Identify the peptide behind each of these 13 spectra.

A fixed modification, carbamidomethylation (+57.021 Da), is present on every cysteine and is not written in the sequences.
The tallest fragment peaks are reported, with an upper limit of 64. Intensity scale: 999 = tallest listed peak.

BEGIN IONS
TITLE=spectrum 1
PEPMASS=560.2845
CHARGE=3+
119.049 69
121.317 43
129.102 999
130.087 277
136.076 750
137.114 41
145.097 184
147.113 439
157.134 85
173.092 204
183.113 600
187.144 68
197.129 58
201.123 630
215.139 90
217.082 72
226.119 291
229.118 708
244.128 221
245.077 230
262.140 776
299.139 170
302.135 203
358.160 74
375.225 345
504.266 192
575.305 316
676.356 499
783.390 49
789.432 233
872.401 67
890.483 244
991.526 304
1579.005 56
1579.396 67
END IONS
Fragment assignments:
129.102 y1-H2O
130.087 y1-NH3
145.097 internal-TA-CO
147.113 y1
173.092 internal-TA
187.144 internal-TL-CO
197.129 internal-TL-H2O
201.123 a2
215.139 internal-TL
217.082 internal-ES
229.118 b2
244.128 y2-H2O
245.077 internal-DE
262.140 y2
302.135 internal-TAE
358.160 b3
375.225 y3
504.266 y4
575.305 y5
676.356 y6
783.390 y14^2
789.432 y7
872.401 b8-H2O
890.483 y8
991.526 y9
Best hit: LDESDKTTLTAEIDK
Confidence in the match: confident, 99%
Close rivals: none
Formula: C70H119N17O30
Bonds covered: 12 of 14
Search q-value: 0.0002
Residues the ladder does not order: S4-K6

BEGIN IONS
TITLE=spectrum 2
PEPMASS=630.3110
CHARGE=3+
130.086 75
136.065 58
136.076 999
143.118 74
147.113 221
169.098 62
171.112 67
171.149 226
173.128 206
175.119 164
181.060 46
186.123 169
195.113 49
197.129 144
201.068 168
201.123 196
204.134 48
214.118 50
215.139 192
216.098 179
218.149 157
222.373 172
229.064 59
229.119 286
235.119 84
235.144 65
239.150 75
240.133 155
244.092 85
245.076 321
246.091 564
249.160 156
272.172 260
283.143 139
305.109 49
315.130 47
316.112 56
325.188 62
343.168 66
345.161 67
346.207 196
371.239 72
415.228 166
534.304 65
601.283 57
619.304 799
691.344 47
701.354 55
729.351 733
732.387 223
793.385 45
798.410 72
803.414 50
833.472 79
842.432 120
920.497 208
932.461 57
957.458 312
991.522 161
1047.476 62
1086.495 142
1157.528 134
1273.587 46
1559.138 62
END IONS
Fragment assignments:
130.086 y1-NH3
147.113 y1
201.123 y2-NH3
218.149 y2
244.092 internal-ADG
315.130 internal-DGAA
316.112 internal-DEA
343.168 b3
346.207 y4
601.283 y7-H2O
619.304 y7
701.354 a7
729.351 b7
732.387 y8
803.414 y9
842.432 b8
932.461 y10
957.458 b9
1047.476 y11
1086.495 b10
1157.528 b11
Best hit: RADGTEVIDEAIGTDGAAK
Confidence in the match: confident, 99%
Close rivals: none
Formula: C77H129N23O32
Bonds covered: 10 of 18
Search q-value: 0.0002
Residues the ladder does not order: R1-D3, G4-V7, G13-D15, G16-A17

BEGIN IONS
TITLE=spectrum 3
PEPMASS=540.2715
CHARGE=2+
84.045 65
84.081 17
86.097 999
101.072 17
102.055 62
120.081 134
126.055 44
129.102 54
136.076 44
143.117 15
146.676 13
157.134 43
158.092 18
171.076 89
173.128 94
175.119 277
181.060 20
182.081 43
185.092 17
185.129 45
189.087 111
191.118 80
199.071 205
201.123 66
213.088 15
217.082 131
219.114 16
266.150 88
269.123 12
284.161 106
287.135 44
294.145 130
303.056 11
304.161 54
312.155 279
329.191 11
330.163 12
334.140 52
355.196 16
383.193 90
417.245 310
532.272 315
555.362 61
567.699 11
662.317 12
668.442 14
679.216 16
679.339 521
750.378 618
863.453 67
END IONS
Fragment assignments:
84.045 immonium E-H2O
86.097 immonium L/I
102.055 a1
120.081 immonium F
157.134 internal-IA-CO
158.092 y1-NH3
173.128 internal-SI-CO
175.119 y1
185.129 internal-IA
189.087 a2
191.118 internal-AF-CO
199.071 b2-H2O
201.123 internal-SI
217.082 b2
219.114 internal-AF
287.135 y2-NH3
304.161 y2
312.155 b3-H2O
330.163 b3
334.140 internal-AFD
383.193 b4-H2O
417.245 y3
532.272 y4
662.317 y5-NH3
679.339 y5
750.378 y6
863.453 y7
Best hit: ESIAFDIER
Confidence in the match: confident, 99%
Close rivals: none
Formula: C47H74N12O17
Bonds covered: 7 of 8
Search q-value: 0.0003
Residues the ladder does not order: E1-S2

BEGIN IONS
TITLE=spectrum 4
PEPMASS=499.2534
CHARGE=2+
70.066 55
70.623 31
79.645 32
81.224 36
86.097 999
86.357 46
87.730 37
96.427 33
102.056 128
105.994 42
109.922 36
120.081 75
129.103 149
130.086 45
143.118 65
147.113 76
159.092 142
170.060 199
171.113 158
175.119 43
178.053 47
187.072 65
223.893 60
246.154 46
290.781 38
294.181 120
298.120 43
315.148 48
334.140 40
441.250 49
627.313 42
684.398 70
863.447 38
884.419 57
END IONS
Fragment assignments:
86.097 immonium L/I
102.056 immonium E
120.081 immonium F
129.103 y1-H2O
130.086 y1-NH3
143.118 a2
147.113 y1
171.113 b2
187.072 internal-GE
294.181 y2
334.140 internal-GEF
441.250 y3
627.313 y5
884.419 y8
Best hit: LGEAGEFFK
Confidence in the match: confident, 99%
Close rivals: none
Formula: C47H68N10O14
Bonds covered: 6 of 8
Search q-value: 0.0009
Residues the ladder does not order: E3-A4, G5-E6

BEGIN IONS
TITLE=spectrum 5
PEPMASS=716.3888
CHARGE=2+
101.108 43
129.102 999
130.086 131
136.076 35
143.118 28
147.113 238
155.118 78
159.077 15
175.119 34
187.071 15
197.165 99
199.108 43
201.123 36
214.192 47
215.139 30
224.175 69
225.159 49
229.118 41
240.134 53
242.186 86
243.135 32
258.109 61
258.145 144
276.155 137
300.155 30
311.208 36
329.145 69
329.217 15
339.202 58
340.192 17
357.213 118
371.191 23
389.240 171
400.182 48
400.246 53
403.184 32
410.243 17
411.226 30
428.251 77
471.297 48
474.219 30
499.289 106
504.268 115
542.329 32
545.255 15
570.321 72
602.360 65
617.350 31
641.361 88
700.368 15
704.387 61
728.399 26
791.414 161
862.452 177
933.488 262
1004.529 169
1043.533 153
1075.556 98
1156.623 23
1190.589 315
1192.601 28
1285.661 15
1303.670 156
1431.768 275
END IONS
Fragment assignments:
101.108 a1
129.102 y1-H2O
130.086 y1-NH3
147.113 y1
159.077 internal-AS
187.071 internal-DA
201.123 internal-SL
214.192 a2
215.139 internal-LE-CO
224.175 b2-H2O
225.159 b2-NH3
229.118 internal-LD
242.186 b2
243.135 internal-LE
258.109 internal-DAA
258.145 y2-H2O
276.155 y2
300.155 internal-LDA
329.145 internal-DAAA
329.217 a3
339.202 b3-H2O
340.192 b3-NH3
357.213 b3
371.191 internal-LDAA
389.240 y3
403.184 internal-SSLD
410.243 b4-H2O
411.226 b4-NH3
428.251 b4
499.289 b5
504.268 y4
542.329 a6
570.321 b6
617.350 y5
641.361 b7
704.387 y6
728.399 b8
791.414 y7
862.452 y8
933.488 y9
1004.529 y10
1043.533 b11
1075.556 y11
1156.623 b12
1190.589 y12
1285.661 b13
1303.670 y13
1431.768 prec
Best hit: KLDAAAASSLDLEK
Confidence in the match: confident, 99%
Close rivals: none
Formula: C61H106N16O23
Bonds covered: 13 of 13
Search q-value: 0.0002
Residues the ladder does not order: none

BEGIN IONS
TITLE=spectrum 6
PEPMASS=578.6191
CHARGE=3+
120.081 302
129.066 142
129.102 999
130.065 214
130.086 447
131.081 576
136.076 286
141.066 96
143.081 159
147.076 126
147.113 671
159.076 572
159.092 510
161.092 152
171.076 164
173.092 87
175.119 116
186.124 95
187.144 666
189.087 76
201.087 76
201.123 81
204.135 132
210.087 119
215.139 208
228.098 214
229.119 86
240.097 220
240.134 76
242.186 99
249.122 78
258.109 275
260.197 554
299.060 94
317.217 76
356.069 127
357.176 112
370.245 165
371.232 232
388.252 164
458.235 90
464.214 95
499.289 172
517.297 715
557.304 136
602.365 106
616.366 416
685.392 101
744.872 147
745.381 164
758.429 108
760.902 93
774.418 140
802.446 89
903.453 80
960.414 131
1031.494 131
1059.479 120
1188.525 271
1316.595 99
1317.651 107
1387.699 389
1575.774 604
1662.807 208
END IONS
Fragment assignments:
129.102 y1-H2O
130.086 y1-NH3
131.081 a2
141.066 b2-H2O
147.113 y1
159.076 b2
159.092 immonium W
161.092 internal-ST-CO
171.076 internal-ST-H2O
173.092 internal-TA
189.087 internal-ST
201.087 internal-AE
201.123 internal-VE-CO
228.098 b3-H2O
229.119 internal-VE
240.097 internal-EQ-H2O
242.186 y2-H2O
258.109 internal-EQ
260.197 y2
357.176 internal-VEQ
370.245 y3-H2O
371.232 y3-NH3
388.252 y3
458.235 internal-TAER
499.289 y4-H2O
517.297 y4
616.366 y5
744.872 y12^2
745.381 y12^2 13C
802.446 y6
1387.699 y11
1575.774 y13
1662.807 y14
Best hit: ASSTAERDNWVEQLK
Confidence in the match: confident, 99%
Close rivals: none
Formula: C73H116N22O27
Bonds covered: 10 of 14
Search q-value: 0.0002
Residues the ladder does not order: A5-N9

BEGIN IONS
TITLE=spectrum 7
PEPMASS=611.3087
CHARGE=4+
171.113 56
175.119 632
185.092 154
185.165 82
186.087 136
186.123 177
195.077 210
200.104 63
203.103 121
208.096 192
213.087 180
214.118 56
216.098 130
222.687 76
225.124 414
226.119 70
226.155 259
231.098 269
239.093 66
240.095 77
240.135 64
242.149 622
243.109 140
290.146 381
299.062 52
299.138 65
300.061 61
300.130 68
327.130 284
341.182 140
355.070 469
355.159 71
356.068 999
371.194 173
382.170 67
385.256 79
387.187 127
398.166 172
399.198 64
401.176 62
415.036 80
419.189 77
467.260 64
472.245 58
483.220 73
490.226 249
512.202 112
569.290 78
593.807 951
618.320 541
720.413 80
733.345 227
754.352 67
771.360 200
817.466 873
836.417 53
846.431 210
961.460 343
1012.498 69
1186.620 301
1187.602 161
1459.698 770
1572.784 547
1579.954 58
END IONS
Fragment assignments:
171.113 internal-LG
175.119 y1
185.092 internal-DP-CO
186.087 internal-AN
186.123 internal-NV-CO
203.103 internal-ET-CO
213.087 internal-DP
214.118 internal-NV
216.098 internal-TGG
225.124 b2-NH3
226.155 internal-PK
231.098 internal-ET
242.149 b2
243.109 internal-GAN
290.146 y2
300.130 internal-GGAN
341.182 internal-DPK
371.194 b3
387.187 internal-LGTD
401.176 y3-H2O
419.189 y3
472.245 b4
490.226 y4
569.290 internal-PKDID
593.807 y10^2
618.320 y5
733.345 y6
771.360 b8
846.431 y7
961.460 y8
1459.698 y13
1572.784 y14
Best hit: LQETGGANVLGTDPKDIDKAEDR
Confidence in the match: confident, 99%
Close rivals: none
Formula: C101H168N30O40
Bonds covered: 15 of 22
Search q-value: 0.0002
Residues the ladder does not order: L1-Q2, G5-N8, G11-D13, P14-K15

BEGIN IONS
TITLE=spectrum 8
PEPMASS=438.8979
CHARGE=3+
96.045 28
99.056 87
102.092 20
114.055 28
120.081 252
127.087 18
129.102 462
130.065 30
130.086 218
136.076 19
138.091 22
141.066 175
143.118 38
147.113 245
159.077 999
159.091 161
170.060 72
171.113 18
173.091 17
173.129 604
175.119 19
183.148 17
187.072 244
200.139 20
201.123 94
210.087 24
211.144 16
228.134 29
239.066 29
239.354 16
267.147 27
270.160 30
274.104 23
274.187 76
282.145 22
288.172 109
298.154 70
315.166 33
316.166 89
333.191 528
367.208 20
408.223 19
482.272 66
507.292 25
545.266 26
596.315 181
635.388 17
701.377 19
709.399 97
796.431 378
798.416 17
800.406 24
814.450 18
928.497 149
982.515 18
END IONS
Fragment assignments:
129.102 y1-H2O
130.086 y1-NH3
147.113 y1
159.077 a2
159.091 immonium W
173.129 internal-SI-CO
187.072 b2
200.139 internal-IN-CO
201.123 internal-SI
228.134 internal-IN
274.104 b3
315.166 internal-SIN
316.166 y2-NH3
333.191 y2
482.272 internal-IRPD
545.266 y4
596.315 b6-H2O
701.377 y5
796.431 y6-H2O
814.450 y6
928.497 y7
982.515 b9
Best hit: DASINIRPDWK
Confidence in the match: confident, 99%
Close rivals: none
Formula: C58H91N17O18
Bonds covered: 8 of 10
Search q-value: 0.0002
Residues the ladder does not order: D1-A2, P8-D9

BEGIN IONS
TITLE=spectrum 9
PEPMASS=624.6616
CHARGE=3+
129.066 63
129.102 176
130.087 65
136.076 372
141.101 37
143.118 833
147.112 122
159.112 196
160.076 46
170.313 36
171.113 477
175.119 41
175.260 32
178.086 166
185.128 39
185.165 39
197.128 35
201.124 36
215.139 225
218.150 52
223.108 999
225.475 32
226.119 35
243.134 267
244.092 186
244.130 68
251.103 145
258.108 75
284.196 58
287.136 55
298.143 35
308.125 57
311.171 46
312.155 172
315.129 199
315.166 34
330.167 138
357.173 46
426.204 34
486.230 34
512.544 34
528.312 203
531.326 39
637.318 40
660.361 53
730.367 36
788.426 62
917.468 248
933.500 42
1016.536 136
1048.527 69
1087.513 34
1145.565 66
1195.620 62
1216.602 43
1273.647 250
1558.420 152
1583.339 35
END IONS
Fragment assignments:
129.102 y1-H2O
130.087 y1-NH3
143.118 a2
147.112 y1
171.113 b2
244.130 y2-H2O
258.108 internal-GAE
284.196 b3
312.155 internal-LES-H2O
315.166 internal-SVGA
330.167 internal-LES
357.173 internal-VEQ
531.326 y4
637.318 y11^2
660.361 y5
730.367 y13^2
788.426 y6
917.468 y7
1016.536 y8
1145.565 y9
1216.602 y10
1273.647 y11
Best hit: AVLESVGAEVEQERLDK
Confidence in the match: confident, 99%
Close rivals: none
Formula: C79H134N22O30
Bonds covered: 12 of 16
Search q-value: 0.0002
Residues the ladder does not order: A1-V2, S5-V6, R14-D16

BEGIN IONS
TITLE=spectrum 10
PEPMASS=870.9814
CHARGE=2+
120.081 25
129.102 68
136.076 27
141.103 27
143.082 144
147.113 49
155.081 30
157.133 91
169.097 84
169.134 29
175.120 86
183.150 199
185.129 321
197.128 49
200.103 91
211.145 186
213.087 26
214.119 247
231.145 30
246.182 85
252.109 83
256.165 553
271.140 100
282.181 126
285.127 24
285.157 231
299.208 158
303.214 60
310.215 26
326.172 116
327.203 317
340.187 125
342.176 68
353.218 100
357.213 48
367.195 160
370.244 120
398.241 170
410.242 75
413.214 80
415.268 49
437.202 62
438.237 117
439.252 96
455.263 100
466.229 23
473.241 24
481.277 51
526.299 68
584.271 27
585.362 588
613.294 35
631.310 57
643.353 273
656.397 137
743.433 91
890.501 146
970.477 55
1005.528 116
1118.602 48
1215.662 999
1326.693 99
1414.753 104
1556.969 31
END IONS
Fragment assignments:
120.081 immonium F
129.102 y1-H2O
141.103 internal-AP-CO
143.082 internal-AA
147.113 y1
157.133 a2
169.097 internal-AP
183.150 internal-PL-CO
185.129 b2
200.103 internal-AQ
211.145 internal-PL
214.119 internal-AAA
246.182 y2
256.165 b3
271.140 internal-AAQ
282.181 internal-APL
285.157 internal-AAAA
299.208 a4
326.172 internal-PLD
327.203 b4
340.187 internal-PLE
342.176 internal-AAAQ
357.213 y3-H2O
370.244 a5
398.241 b5
410.242 internal-AQPL
439.252 internal-PLEV
473.241 internal-PLDF
526.299 b6
585.362 y5
631.310 internal-PLDFSA
656.397 y6
743.433 y7
890.501 y8
1005.528 y9
1118.602 y10
1215.662 y11
1326.693 y12-NH3
1414.753 y13
Best hit: LAAAAQPLDFSAPLEVK
Confidence in the match: confident, 99%
Close rivals: none
Formula: C80H129N19O24
Bonds covered: 13 of 16
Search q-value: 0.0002
Residues the ladder does not order: L1-A2, P13-E15

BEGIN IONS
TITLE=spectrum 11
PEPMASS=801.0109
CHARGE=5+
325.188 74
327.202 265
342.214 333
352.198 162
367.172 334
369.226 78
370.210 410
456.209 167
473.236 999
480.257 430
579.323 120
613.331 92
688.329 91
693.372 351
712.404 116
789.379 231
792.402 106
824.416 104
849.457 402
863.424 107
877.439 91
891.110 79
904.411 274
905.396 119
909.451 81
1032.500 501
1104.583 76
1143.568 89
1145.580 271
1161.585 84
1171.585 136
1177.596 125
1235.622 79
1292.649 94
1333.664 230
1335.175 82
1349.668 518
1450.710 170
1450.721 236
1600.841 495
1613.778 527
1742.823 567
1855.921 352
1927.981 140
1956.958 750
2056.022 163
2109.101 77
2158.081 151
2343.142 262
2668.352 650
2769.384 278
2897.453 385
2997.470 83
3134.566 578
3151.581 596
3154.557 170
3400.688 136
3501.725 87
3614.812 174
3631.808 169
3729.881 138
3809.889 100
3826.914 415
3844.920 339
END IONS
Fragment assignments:
327.202 internal-NVI
342.214 a4
352.198 b4-H2O
367.172 internal-THQ
370.210 b4
456.209 y4-NH3
473.236 y4
480.257 internal-ITHQ
613.331 internal-PTKGQT
688.329 y6
789.379 y7
849.457 b8
904.411 y8
1032.500 y9
1104.583 b11
1145.580 y10
1161.585 b12
1171.585 y21^2
1235.622 y22^2
1292.649 y11
1333.664 b14
1349.668 y12
1450.721 y13
1613.778 y14
1742.823 y15
1855.921 y16
1927.981 b37^2
1956.958 y17
2056.022 y18
2668.352 y24
2769.384 y25
2897.453 y27
3134.566 y30-H2O
3400.688 b33
3501.725 y33-NH3
3614.812 y34-NH3
3631.808 y34
3826.914 y36-H2O
3844.920 y36
Best hit: GVNVITHQPGTGATPTKGQTVTIEYTGFLKDTSQPDNK
Confidence in the match: confident, 99%
Close rivals: none
Formula: C174H278N48O60
Bonds covered: 25 of 37
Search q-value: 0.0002
Residues the ladder does not order: G1-V2, N3-V4, I5-Q8, P9-T11, P15-T16, G18-T20, P35-N37

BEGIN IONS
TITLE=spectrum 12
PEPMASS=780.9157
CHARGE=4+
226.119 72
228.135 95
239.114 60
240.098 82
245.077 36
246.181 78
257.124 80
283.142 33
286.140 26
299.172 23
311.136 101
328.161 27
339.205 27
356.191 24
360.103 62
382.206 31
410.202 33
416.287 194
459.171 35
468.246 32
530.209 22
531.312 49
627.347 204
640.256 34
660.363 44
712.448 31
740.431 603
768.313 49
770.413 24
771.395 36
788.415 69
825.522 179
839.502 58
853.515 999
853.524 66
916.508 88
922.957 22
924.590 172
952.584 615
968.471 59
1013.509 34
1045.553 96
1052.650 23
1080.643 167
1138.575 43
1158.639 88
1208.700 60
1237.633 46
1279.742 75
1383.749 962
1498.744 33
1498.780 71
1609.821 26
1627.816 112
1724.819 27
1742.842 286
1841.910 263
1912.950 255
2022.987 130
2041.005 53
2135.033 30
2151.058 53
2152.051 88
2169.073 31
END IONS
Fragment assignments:
226.119 internal-PQ
228.135 internal-VQ
245.077 internal-DE
246.181 y2
257.124 internal-QQ
286.140 internal-AVD
299.172 internal-QAV
328.161 internal-QQA
339.205 internal-PQL
356.191 internal-VQQ
360.103 internal-DED
416.287 y4
459.171 internal-VDED
468.246 internal-PQLE
531.312 y5
627.347 b5
660.363 y6
740.431 b6
771.395 y7-NH3
788.415 y7
825.522 a7
853.515 b7
916.508 y8
924.590 a8
952.584 b8
1045.553 y9
1052.650 a9
1080.643 b9
1158.639 y10
1208.700 b10
1279.742 b11
1383.749 y12
1498.780 y13
1609.821 y14-H2O
1627.816 y14
1724.819 y15-H2O
1742.842 y15
1841.910 y16
1912.950 y17
2022.987 y18-H2O
2041.005 y18
2151.058 y19-H2O
2152.051 y19-NH3
2169.073 y19
Best hit: LRDIELLVQQAVDEDPQLEKQEDGLVK
Confidence in the match: confident, 99%
Close rivals: none
Formula: C135H226N36O48
Bonds covered: 19 of 26
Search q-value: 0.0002
Residues the ladder does not order: L1-E5, P16-Q17, G24-L25, V26-K27

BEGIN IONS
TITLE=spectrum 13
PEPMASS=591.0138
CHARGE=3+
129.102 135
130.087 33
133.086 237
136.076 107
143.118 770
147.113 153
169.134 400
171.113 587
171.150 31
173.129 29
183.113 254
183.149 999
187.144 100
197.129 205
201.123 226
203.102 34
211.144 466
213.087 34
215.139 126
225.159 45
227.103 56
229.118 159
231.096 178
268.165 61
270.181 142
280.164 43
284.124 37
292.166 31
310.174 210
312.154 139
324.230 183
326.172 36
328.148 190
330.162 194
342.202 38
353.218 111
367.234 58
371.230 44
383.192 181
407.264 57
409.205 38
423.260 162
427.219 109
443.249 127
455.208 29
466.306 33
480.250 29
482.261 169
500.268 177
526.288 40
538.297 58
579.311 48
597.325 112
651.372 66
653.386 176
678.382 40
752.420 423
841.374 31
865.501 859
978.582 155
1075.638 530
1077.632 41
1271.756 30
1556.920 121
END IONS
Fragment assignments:
129.102 y1-H2O
130.087 y1-NH3
136.076 immonium Y
143.118 a2
147.113 y1
169.134 internal-PV-CO
171.113 b2
173.129 internal-VT-CO
183.113 internal-VT-H2O
183.149 internal-PI-CO
187.144 internal-LT-CO
197.129 internal-PV
201.123 internal-VT
203.102 internal-TE-CO
211.144 internal-PI
213.087 internal-TE-H2O
215.139 internal-LT
227.103 internal-EP
229.118 internal-LD
231.096 internal-TE
270.181 b3
292.166 y2-H2O
310.174 y2
324.230 internal-PIL
326.172 internal-EPV
328.148 internal-TEP
342.202 internal-LDL
353.218 b4-H2O
371.230 b4
407.264 internal-PVPI
423.260 y3
427.219 internal-VTEP
443.249 internal-LTLD
482.261 b5-H2O
500.268 b5
579.311 b6-H2O
597.325 b6
651.372 y5
653.386 internal-PILTLD
678.382 b7-H2O
752.420 y6
865.501 y7
978.582 y8
1075.638 y9
1271.756 y11
Best hit: AVVTEPVPILTLDLYK
Confidence in the match: confident, 99%
Close rivals: none
Formula: C84H139N17O24
Bonds covered: 13 of 15
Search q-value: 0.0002
Residues the ladder does not order: A1-V2, L12-D13

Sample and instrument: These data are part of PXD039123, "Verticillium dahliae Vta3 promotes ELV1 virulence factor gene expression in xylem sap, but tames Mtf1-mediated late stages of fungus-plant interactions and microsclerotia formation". The biological source of the sample is Verticillium dahliae JR2. The digestion used trypsin. These spectra were measured on Q Exactive HF. Charge deconvolution was applied to those fragments whose charge was readable.